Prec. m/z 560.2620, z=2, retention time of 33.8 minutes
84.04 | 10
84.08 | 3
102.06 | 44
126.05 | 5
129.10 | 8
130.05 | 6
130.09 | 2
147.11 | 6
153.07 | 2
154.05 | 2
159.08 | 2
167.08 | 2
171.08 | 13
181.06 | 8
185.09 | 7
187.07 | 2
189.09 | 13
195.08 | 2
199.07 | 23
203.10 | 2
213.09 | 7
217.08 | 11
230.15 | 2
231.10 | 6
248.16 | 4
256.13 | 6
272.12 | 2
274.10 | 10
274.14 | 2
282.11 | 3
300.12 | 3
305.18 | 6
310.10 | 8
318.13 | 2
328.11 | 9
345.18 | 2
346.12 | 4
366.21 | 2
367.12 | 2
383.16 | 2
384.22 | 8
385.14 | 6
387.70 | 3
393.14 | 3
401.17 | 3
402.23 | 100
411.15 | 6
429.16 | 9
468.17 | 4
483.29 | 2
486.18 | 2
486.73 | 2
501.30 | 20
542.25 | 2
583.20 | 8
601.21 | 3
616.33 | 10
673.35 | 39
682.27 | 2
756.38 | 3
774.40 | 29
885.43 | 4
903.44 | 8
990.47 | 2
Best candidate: ESETGDVPGTK
Assignment confidence: near certain, 99%
Modifications: none; Calculated mass: 1118.5091 Da; Explained intensity: 80%; Bonds covered: 10 of 10; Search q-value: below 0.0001; Observed mass: 1118.509 Da; Stretches of unproven order: none
Peak identities:
402.23 y4
102.06 a1
673.35 y7
774.40 y8
199.07 b2-H2O
501.30 y5
189.09 a2
217.08 b2
84.04 E-H2O immonium
274.10 int. TGD
616.33 y6
328.11 b3-H2O
429.16 b4-H2O
903.44 y9
384.22 y4-H2O
129.10 y1-H2O
213.09 int. ET-H2O
305.18 y3
256.13 int. PGT
231.10 int. ET
147.11 y1
248.16 y2
885.43 y9-H2O
346.12 b3
84.08 K-NH3 immonium
601.21 b6-H2O
387.70 y8^2+
990.47 y10
483.29 y5-H2O
486.18 b5-H2O
230.15 y2-H2O
203.10 int. ET-CO
130.09 y1-NH3
318.13 a3
486.73 y10-H2O^2+
272.12 int. GDV
159.08 int. TG

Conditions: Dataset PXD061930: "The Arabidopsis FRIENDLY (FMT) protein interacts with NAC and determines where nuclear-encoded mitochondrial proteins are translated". The material is from Arabidopsis thaliana. Sample details: material: seedlings; time: 8 days growth, 6 h biotin labelling; medium: liquid medium; extract: streptavidin-purified biotinylated proteins, on-bead trypsin digest. Enzyme: trypsin. What were the spectra measured on? Q Exactive Plus.